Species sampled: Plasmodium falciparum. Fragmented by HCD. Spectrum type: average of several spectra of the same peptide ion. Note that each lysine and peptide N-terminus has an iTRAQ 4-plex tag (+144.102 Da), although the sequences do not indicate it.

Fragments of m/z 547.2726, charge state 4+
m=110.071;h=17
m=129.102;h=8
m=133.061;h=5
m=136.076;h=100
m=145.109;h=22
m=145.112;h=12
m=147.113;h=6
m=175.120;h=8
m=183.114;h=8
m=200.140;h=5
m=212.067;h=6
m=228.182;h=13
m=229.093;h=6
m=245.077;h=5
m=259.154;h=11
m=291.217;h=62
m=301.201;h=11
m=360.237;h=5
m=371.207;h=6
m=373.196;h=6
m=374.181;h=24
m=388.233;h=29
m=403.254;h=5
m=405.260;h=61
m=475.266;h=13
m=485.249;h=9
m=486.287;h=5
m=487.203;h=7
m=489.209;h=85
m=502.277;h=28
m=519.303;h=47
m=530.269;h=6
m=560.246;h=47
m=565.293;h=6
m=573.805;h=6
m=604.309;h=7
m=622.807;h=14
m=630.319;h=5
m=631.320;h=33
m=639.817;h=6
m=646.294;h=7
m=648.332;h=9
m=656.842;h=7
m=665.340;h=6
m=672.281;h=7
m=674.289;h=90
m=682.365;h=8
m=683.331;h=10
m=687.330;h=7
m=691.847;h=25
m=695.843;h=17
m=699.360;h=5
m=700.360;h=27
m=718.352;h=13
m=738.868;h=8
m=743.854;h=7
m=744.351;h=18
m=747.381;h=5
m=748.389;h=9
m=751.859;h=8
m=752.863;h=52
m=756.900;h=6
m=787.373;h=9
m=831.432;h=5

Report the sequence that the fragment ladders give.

Charge 4+ and m/z 547.2726 put the neutral mass of the precursor at 2185.061 Da.

y ladder, read from the C-terminal end, beginning with water plus a proton (19.018):
y1 291.217: +272.199 = K(+144.10)
y2 405.260: +114.043 = N
y3 519.303: +114.043 = N
y4 682.365: +163.062 = Y
What is left from the last y ion to MH+: 1503.70 = a gap of unknown composition

b series, N-terminal end first, starting from the mass of a proton (1.007):
b1 259.154: +258.147 = N with the terminal +144.10
b2 374.181: +115.027 = D
b3 489.209: +115.028 = D
b4 560.246: +71.037 = A
b5 674.289: +114.043 = N
b6 787.373: +113.084 = L/I

Across the two ladders, b 787.373 to the complement of y 682.365: 717.34 = a gap of unknown composition

The steps fix NDDANL<gap 717.34>YNNK, where a mass stands for residues that they leave open. Leu and Ile weigh the same, so both are written L.

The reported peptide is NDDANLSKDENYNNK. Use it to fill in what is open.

717.34 Da is SK[+144.1021]DEN, whose residues add up to 717.342.
The whole peptide comes to 2185.061 Da, against 2185.061 measured.

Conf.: 0.99
Ions assigned: Imm-Y (136.08), b5+ (674.29), b3+ (489.21), y1+ (291.22), y2+ (405.26), b11++ (752.86), b4+ (560.25), y3+ (519.30), b9++ (631.32), y2-NH3+ (388.23), y3-NH3+ (502.28), y9++ (700.36), y9-NH3++ (691.85), b2+ (374.18), tag ion (145.11), b11-NH3++ (744.35), b10++ (695.84), b9-NH3++ (622.81), internal-SKD (475.27), b1+ (259.15), y8-NH3++ (648.33), y10-NH3++ (748.39), b6+ (787.37), y4+ (682.37), internal-SKDE (604.31), b10-NH3++ (687.33), y8++ (656.84), b11-H2O++ (743.85), a5+ (646.29), y4-NH3+ (665.34), b8-NH3++ (565.29), internal-NN (229.09), b8++ (573.81), y10++ (756.90), internal-DE (245.08), internal-SK (360.24)